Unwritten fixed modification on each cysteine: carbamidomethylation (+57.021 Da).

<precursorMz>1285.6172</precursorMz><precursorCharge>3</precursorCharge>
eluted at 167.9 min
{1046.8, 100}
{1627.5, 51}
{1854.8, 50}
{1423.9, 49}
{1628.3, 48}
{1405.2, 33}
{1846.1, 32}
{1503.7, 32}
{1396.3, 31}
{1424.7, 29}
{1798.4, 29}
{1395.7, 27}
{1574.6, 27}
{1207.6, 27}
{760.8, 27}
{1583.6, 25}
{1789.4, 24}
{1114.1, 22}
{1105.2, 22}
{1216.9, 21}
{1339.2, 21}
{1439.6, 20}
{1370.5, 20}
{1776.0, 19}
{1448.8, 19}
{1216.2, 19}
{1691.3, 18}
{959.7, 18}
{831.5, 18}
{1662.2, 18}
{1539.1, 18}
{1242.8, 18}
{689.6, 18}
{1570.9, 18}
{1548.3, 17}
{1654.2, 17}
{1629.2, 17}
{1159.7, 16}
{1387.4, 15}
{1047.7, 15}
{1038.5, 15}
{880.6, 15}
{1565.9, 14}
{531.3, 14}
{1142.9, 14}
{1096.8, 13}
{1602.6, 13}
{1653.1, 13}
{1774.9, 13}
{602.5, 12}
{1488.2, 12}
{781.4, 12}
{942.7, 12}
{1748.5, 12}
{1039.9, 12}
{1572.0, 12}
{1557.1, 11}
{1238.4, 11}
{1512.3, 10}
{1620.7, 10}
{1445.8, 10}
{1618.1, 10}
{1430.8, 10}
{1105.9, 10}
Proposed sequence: not identified

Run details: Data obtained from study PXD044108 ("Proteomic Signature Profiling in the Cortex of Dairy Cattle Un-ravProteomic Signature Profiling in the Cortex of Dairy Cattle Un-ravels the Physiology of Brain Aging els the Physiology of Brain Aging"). Sampled organism(s): Bos taurus. The sample: material: brain cortex; health: healthy; treatment: aged (16-24 years). Enzyme: trypsin. These are CID spectra acquired on LTQ Orbitrap. Fragments were measured at unit resolution, so match them within 0.5 m/z.